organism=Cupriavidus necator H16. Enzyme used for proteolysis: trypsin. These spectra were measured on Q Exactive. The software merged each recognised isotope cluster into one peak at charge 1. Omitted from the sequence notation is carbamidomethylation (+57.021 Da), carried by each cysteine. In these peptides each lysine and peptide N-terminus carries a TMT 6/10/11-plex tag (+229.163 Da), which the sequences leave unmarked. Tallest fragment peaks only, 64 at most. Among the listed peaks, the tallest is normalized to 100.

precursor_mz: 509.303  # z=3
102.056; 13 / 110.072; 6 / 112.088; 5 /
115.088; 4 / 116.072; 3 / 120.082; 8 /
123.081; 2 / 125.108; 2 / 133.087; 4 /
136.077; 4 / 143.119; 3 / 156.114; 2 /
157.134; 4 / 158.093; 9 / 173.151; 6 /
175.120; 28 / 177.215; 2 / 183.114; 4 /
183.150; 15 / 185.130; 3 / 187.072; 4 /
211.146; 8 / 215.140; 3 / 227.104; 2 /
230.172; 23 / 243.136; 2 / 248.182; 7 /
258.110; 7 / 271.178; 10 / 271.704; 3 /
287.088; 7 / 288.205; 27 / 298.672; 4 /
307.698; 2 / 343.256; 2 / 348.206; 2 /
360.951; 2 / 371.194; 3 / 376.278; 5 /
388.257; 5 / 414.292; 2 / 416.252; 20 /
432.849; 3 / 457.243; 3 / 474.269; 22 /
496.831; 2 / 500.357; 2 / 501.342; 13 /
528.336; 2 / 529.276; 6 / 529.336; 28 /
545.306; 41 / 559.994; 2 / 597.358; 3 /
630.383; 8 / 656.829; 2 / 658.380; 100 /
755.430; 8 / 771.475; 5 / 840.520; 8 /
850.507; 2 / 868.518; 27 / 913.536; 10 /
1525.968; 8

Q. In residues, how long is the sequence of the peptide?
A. Its length is 11 residues.

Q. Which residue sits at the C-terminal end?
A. That is arginine (R).

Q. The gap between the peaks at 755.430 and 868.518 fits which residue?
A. The distance between the peaks is 113.088, which fits the residue mass of leucine or isoleucine (L/I), 113.084.

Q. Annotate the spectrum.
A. y1 175.120 | y2 288.205 | y4 474.269 | y5 545.306 | y7 771.475 | b1 416.252 | b2 529.336 | b3 658.380 | b4 755.430 | b5 868.518 | y1-NH3 158.093 | y2-NH3 271.178 | y4-NH3 457.243 | b5-H2O 850.507 | a1 388.257 | a2 501.342 | a3 630.383 | a5 840.520 | int(LA-CO) 157.134 | int(PL-CO) 183.150 | int(LA) 185.130 | int(GE) 187.072 | int(PL) 211.146 | int(LE-CO) 215.140 | int(EP) 227.104 | int(LE) 243.136 | int(AGE) 258.110 | int(LAGE) 371.194 | imm(E) 102.056 | imm(R-NH3) 112.088 | cleaved tag 230.172

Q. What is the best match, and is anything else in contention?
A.
* WLEPLLAGEIR	0.99